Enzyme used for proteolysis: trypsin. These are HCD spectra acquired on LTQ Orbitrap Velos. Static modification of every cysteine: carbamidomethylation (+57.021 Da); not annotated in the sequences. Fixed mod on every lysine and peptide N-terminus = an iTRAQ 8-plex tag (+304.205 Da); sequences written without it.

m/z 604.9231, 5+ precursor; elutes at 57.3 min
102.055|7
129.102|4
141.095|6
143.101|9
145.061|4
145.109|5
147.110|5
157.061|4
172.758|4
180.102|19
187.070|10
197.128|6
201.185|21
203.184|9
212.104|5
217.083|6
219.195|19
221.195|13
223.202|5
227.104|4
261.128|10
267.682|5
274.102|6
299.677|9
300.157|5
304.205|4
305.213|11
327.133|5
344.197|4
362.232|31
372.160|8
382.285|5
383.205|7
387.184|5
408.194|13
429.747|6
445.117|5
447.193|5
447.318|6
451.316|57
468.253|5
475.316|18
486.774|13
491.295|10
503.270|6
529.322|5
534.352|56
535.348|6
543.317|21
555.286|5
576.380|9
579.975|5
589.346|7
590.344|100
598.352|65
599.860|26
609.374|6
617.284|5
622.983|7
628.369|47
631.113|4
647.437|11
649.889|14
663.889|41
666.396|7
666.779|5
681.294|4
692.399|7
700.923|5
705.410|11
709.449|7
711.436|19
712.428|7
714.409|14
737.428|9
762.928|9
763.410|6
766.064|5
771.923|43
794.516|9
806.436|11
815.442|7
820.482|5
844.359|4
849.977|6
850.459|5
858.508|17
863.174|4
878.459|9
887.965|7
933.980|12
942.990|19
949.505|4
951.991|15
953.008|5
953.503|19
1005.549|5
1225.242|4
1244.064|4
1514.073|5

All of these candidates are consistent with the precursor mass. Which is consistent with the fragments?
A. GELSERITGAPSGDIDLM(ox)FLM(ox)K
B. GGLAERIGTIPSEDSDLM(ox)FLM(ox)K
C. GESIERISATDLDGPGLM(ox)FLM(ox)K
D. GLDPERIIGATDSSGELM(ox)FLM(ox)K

Candidate D, GLDPERIIGATDSSGELM(ox)FLM(ox)K. b and y ions matched: 12 for A, 10 for B, 11 for C and 19 for D.

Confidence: 0.99
Fragment assignments: 451.316 [y1], 598.352 [y2], 299.677 [y2^2], 711.436 [y3], 858.508 [y4], 1005.549 [y5], 503.270 [y5^2], 362.232 [b1], 475.316 [b2], 590.344 [b3], 486.774 [b6^2], 543.317 [b7^2], 599.860 [b8^2], 628.369 [b9^2], 663.889 [b10^2], 714.409 [b11^2], 771.923 [b12^2], 815.442 [b13^2], 951.991 [b16^2], 534.352 [y2-CH4SO], 267.682 [y2-CH4SO^2], 647.437 [y3-CH4SO], 794.516 [y4-CH4SO], 705.410 [b11-H2O^2], 762.928 [b12-H2O^2], 763.410 [b12-NH3^2], 806.436 [b13-H2O^2], 878.459 [b15-H2O^2], 942.990 [b16-H2O^2], 447.318 [a2], 145.061 [internal-SG], 187.070 [internal-GE], 217.083 [internal-TD], 227.104 [internal-PE], 261.128 [internal-LM(ox)], 274.102 [internal-SGE], 300.157 [internal-GEL], 383.205 [internal-PER], 387.184 [internal-SGEL], 408.194 [internal-LM(ox)F], 447.193 [internal-GELM(ox)], 609.374 [internal-PERII], 666.396 [internal-PERIIG], 102.055 [E immonium], 305.213 [cleaved tag], 535.348 [y2-CH4SO iso1], 712.428 [y3 iso1]